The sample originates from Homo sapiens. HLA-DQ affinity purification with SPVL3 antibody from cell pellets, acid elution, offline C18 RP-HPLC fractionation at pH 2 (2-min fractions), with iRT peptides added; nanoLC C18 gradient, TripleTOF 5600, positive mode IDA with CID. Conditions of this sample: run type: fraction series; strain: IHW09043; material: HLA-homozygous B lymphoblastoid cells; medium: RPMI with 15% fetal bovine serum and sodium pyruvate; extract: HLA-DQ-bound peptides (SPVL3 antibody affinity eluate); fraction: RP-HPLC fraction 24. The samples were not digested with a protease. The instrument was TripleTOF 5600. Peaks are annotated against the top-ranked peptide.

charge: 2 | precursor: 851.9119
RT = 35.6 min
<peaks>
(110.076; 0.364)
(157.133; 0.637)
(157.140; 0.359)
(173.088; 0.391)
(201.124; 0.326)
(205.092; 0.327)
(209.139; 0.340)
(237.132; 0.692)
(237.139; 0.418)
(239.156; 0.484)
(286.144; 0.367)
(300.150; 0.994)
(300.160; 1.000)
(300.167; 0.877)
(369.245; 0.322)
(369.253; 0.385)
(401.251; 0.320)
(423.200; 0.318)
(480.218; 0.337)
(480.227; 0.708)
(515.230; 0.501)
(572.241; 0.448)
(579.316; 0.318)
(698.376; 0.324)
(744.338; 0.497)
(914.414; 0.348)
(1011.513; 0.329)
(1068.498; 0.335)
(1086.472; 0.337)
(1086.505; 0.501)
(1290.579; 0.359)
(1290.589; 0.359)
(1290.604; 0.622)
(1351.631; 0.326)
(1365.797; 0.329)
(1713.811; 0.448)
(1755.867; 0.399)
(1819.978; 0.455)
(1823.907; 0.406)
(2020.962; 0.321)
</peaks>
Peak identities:
| m/z | ion |
|---|---|
| 157.133 | a2 |
| 173.088 | y2 |
| 300.160 | b3 |
| 423.200 | internal DAVH |
| 515.230 | y10²⁺ |
| 744.338 | y7 |
| 914.414 | y9 |
| 1068.498 | y11-H2O |
| 1086.472 | y11 |
| 1290.579 | y13 |
Possible sequences:
* ALDLGFGDAVHVYDGPG - highly likely, 90%
Mods: none
Calculated monoisotopic mass: 1701.7999 Da
Error: +5.5 ppm
Explained intensity: 26%
Backbone bonds with an ion: 7 of 16
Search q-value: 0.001
Protein: Low-density lipoprotein receptor-related protein 10 (LRP10, Q7Z4F1)
Location: 238-254
Measured neutral mass: 1701.809 Da